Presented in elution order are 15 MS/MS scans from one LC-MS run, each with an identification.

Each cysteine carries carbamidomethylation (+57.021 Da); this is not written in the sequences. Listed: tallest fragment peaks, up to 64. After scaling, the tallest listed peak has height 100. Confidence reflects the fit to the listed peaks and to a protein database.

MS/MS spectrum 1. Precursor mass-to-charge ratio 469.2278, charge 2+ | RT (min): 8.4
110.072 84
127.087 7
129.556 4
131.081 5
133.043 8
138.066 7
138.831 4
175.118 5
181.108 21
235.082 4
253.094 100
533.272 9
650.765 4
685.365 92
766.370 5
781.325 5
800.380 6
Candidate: HDPTTPNR (fairly high, 90%)
Chemical formula: C38H60N14O14
Peak labels: 175.118 is y(1), 685.365 is y(6), 800.380 is y(7), 253.094 is b(2), 235.082 is b(2)-H2O, 110.072 is imm H

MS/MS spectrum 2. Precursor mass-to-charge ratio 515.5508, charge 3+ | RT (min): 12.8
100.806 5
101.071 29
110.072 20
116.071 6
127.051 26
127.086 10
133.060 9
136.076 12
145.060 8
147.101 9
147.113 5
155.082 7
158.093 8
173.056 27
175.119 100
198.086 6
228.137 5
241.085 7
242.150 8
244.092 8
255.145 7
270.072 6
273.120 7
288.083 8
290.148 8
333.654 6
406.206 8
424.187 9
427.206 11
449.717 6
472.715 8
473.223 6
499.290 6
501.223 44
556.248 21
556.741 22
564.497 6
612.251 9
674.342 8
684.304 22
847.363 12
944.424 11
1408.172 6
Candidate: GDDQQGPYQEHDR (high, 99%)
Chemical formula: C62H89N21O26; Taxon: Oryza sativa
Peak labels: 175.119 is y(1), 290.148 is y(2), 427.206 is y(3), 556.248 is y(4), 684.304 is y(5), 847.363 is y(6), 424.187 is y(6)^2+, 944.424 is y(7), 472.715 is y(7)^2+, 501.223 is y(8)^2+, 173.056 is b(2), 288.083 is b(3), 158.093 is y(1)-NH3, 273.120 is y(2)-NH3, 333.654 is y(5)-H2O^2+, 556.741 is y(9)-NH3^2+, 270.072 is b(3)-H2O, 145.060 is a(2), 127.086 is internal GP-CO, 155.082 is internal GP, 244.092 is internal DQ, 101.071 is imm Q, 110.072 is imm H, 136.076 is imm Y

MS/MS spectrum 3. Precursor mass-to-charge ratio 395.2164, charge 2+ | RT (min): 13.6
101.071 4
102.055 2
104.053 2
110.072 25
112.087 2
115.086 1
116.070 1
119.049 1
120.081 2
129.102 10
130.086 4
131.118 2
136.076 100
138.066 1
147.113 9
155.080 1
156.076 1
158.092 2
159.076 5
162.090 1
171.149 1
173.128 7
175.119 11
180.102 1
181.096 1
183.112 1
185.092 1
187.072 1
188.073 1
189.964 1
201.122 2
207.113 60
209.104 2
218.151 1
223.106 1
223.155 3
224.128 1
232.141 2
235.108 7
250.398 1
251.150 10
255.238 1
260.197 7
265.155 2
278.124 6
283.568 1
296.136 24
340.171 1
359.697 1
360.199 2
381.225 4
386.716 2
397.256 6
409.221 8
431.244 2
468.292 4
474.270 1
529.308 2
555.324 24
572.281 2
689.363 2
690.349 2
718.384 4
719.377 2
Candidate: AYSAHLK (high, 99%)
Chemical formula: C36H56N10O10
Peak labels: 147.113 is y(1), 260.197 is y(2), 397.256 is y(3), 468.292 is y(4), 555.324 is y(5), 718.384 is y(6), 359.697 is y(6)^2+, 235.108 is b(2), 129.102 is y(1)-H2O, 130.086 is y(1)-NH3, 207.113 is a(2), 159.076 is internal SA, 209.104 is internal AH, 223.155 is internal HL-CO, 251.150 is internal HL, 278.124 is internal SAH-H2O, 296.136 is internal SAH, 409.221 is internal SAHL, 110.072 is imm H, 136.076 is imm Y

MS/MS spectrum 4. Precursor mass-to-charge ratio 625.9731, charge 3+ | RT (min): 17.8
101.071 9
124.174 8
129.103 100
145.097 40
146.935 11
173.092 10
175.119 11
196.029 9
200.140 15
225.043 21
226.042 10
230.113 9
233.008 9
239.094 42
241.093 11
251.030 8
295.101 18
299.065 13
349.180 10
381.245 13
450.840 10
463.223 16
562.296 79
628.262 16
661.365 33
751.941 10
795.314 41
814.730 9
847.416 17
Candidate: TAKPPGSSSDTGEVVNSSR (fairly high, 90%)
Chemical formula: C75H126N24O32
Peak labels: 175.119 is y(1), 349.180 is y(3), 463.223 is y(4), 562.296 is y(5), 661.365 is y(6), 847.416 is y(8), 173.092 is b(2), 145.097 is a(2)

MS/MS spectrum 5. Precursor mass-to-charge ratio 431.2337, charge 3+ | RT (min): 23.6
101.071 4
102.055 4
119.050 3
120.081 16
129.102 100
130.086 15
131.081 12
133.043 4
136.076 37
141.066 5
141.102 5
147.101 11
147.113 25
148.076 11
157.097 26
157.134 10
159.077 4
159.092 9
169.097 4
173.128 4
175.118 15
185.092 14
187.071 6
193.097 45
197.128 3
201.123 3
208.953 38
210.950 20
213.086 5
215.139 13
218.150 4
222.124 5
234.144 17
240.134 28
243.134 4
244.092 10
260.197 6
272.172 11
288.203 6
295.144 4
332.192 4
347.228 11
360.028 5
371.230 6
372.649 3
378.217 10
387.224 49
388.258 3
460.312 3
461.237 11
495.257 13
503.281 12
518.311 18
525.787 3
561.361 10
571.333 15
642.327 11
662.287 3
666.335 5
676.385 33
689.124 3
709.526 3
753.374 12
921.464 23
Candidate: LEKPASYDQIK (high, 99%)
Chemical formula: C58H94N14O19
Peak labels: 147.113 is y(1), 260.197 is y(2), 388.258 is y(3), 503.281 is y(4), 666.335 is y(5), 753.374 is y(6), 921.464 is y(8), 461.237 is y(8)^2+, 243.134 is b(2), 371.230 is b(3), 129.102 is y(1)-H2O, 130.086 is y(1)-NH3, 215.139 is a(2), 101.071 is imm Q, 102.055 is imm E, 136.076 is imm Y

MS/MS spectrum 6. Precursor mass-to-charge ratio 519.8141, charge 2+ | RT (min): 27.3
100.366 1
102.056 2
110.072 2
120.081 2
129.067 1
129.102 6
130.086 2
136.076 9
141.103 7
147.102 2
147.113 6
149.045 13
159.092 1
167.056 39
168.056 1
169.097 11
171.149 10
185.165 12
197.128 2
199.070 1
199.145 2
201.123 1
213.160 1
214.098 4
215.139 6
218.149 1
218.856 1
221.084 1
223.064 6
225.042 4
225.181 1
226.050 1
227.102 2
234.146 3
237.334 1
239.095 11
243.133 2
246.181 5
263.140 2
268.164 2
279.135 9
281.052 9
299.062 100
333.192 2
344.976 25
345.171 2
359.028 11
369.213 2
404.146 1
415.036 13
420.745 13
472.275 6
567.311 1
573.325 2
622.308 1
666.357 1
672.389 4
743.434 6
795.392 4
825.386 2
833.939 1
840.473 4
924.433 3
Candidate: VVPAVTPEVK (fairly high, 90%)
Chemical formula: C48H83N11O14; Taxon: Oryza sativa
Peak labels: 147.113 is y(1), 246.181 is y(2), 472.275 is y(4), 573.325 is y(5), 672.389 is y(6), 743.434 is y(7), 840.473 is y(8), 420.745 is y(8)^2+, 199.145 is b(2), 129.102 is y(1)-H2O, 130.086 is y(1)-NH3, 171.149 is a(2), 102.056 is imm E

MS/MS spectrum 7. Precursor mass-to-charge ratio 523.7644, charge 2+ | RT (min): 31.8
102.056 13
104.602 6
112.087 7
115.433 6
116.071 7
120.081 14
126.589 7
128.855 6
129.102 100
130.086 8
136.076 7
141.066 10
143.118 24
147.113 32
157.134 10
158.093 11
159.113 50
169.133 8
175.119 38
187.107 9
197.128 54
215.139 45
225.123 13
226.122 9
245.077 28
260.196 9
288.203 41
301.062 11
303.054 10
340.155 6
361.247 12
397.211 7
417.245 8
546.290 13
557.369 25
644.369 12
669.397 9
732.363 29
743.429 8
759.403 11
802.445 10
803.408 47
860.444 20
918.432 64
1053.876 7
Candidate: KDAWEELR (high, 99%)
Chemical formula: C46H71N13O15; Taxon: Oryza sativa
Peak labels: 175.119 is y(1), 288.203 is y(2), 417.245 is y(3), 546.290 is y(4), 732.363 is y(5), 803.408 is y(6), 918.432 is y(7), 158.093 is y(1)-NH3, 226.122 is b(2)-H2O, 102.056 is imm E, 112.087 is imm R-NH3

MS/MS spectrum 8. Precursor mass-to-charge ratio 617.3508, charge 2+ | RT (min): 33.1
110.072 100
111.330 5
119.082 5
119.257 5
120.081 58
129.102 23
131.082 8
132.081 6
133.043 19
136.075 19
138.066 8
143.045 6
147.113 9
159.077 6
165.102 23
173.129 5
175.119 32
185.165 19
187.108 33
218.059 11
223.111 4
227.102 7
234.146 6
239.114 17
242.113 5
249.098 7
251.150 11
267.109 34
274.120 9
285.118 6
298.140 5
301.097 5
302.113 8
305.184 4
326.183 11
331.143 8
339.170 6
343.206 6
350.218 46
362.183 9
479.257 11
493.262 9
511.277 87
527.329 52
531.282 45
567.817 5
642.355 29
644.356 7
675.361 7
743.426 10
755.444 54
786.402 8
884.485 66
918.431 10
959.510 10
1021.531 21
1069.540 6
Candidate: VLHELDALPAR (high, 99%)
Chemical formula: C55H92N16O16
Peak labels: 175.119 is y(1), 343.206 is y(3), 527.329 is y(5), 642.355 is y(6), 755.444 is y(7), 884.485 is y(8), 1021.531 is y(9), 511.277 is y(9)^2+, 567.817 is y(10)^2+, 350.218 is b(3), 479.257 is b(4), 326.183 is y(3)-NH3, 185.165 is a(2), 239.114 is internal HE-CO, 249.098 is internal HE-H2O, 251.150 is internal LH, 267.109 is internal HE, 110.072 is imm H

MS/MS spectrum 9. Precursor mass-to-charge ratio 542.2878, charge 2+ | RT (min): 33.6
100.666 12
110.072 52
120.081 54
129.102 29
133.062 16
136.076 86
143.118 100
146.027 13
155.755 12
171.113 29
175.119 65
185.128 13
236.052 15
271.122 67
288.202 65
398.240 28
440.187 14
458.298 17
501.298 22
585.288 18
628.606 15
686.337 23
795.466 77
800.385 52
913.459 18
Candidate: GILNTSWHR (high, 99%)
Chemical formula: C48H74N16O13; Taxon: Oryza sativa
Peak labels: 175.119 is y(1), 585.288 is y(4), 686.337 is y(5), 800.385 is y(6), 913.459 is y(7), 171.113 is b(2), 398.240 is b(4), 143.118 is a(2), 110.072 is imm H

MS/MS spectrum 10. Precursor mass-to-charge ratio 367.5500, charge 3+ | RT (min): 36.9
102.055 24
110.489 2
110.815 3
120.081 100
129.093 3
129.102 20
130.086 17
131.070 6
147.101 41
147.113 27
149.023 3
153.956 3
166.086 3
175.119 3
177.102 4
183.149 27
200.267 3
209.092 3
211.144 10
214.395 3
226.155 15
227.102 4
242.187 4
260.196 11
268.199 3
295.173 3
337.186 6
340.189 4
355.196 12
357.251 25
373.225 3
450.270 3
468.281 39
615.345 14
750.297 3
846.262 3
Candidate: KPELFEPLK (high, 99%)
Chemical formula: C53H85N11O14
Peak labels: 147.113 is y(1), 260.196 is y(2), 357.251 is y(3), 226.155 is b(2), 355.196 is b(3), 468.281 is b(4), 615.345 is b(5), 129.102 is y(1)-H2O, 130.086 is y(1)-NH3, 242.187 is y(2)-H2O, 337.186 is b(3)-H2O, 450.270 is b(4)-H2O, 183.149 is internal PL-CO, 209.092 is internal PE-H2O, 211.144 is internal PL, 227.102 is internal PE, 340.189 is internal PEL, 102.055 is imm E, 120.081 is imm F

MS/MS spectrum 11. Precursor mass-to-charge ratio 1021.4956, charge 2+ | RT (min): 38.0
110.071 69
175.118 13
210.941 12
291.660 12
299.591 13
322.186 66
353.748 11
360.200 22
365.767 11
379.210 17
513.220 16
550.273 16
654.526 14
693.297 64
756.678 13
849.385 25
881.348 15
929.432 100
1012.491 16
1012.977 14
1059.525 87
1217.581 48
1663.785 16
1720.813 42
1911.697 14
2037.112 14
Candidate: ALHGGNFQGTPIGVSMDNAR (high, 99%)
Chemical formula: C86H136N28O28S
Peak labels: 175.118 is y(1), 360.200 is y(3), 693.297 is y(6), 849.385 is y(8), 1059.525 is y(10), 1217.581 is y(12), 1663.785 is y(16), 1720.813 is y(17), 929.432 is y(18)^2+, 322.186 is b(3), 379.210 is b(4), 550.273 is b(6), 1012.491 is parent-H2O^2+, 1012.977 is parent-NH3^2+, 110.071 is imm H

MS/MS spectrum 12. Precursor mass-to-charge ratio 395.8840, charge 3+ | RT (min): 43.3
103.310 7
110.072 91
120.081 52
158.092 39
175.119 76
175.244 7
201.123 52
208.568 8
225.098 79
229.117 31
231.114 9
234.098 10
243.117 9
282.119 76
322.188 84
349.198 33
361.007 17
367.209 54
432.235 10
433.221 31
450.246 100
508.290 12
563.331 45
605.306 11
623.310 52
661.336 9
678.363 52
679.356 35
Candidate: HSGIIDIQFR (high, 99%)
Chemical formula: C53H84N16O15
Peak labels: 175.119 is y(1), 322.188 is y(2), 450.246 is y(3), 563.331 is y(4), 678.363 is y(5), 225.098 is b(2), 282.119 is b(3), 508.290 is b(5), 623.310 is b(6), 158.092 is y(1)-NH3, 432.235 is y(3)-H2O, 433.221 is y(3)-NH3, 661.336 is y(5)-NH3, 605.306 is b(6)-H2O, 201.123 is internal ID-CO, 229.117 is internal ID, 110.072 is imm H, 120.081 is imm F

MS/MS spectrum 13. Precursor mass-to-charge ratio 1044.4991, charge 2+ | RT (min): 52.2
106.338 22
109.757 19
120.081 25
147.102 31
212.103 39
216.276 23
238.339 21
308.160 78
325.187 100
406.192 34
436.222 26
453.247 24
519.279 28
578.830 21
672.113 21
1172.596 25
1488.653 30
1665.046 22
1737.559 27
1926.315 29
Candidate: NPLQFDNSYFTELLSGDK (fairly high, 90%)
Chemical formula: C94H138N22O32; Taxon: Oryza sativa
Peak labels: 406.192 is y(4), 519.279 is y(5), 1172.596 is y(10), 212.103 is b(2), 325.187 is b(3), 453.247 is b(4), 308.160 is b(3)-NH3, 436.222 is b(4)-NH3, 120.081 is imm F

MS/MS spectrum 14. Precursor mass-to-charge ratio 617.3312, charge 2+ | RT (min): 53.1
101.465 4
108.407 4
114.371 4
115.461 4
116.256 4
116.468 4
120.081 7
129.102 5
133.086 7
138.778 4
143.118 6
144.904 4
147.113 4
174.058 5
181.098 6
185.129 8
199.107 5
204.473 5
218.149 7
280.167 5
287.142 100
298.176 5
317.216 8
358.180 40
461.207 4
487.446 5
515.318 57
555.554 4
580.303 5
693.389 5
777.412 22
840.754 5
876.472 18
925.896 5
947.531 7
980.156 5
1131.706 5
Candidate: (ac)-MLAVFDPTVAK (high, 99%)
Chemical formula: C57H92N12O16S
Peak labels: 147.113 is y(1), 218.149 is y(2), 317.216 is y(3), 515.318 is y(5), 777.412 is y(7), 876.472 is y(8), 947.531 is y(9), 174.058 is b(1), 287.142 is b(2), 358.180 is b(3), 129.102 is y(1)-H2O, 181.098 is internal PT-H2O, 185.129 is internal LA, 199.107 is internal PT, 280.167 is internal PTV-H2O, 298.176 is internal PTV, 120.081 is imm F

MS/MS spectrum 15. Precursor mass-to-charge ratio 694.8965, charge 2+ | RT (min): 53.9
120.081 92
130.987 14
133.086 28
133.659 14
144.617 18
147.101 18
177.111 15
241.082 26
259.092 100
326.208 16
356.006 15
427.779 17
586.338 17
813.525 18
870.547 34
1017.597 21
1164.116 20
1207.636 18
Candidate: EEIFGPVLLLMK (fairly high, 90%)
Chemical formula: C66H109N13O17S
Peak labels: 813.525 is y(7), 870.547 is y(8), 1017.597 is y(9), 259.092 is b(2), 241.082 is b(2)-H2O, 120.081 is imm F

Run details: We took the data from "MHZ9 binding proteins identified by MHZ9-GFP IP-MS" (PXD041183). The sample is from Oryza sativa. The study identifies proteins that bind the rice protein MHZ9 by immunoprecipitation and mass spectrometry. Ethylene-treated etiolated seedlings expressing GFP-MHZ9 were to be compared with wild-type seedlings as negative control. Cleaved with trypsin. Data were collected on Q Exactive.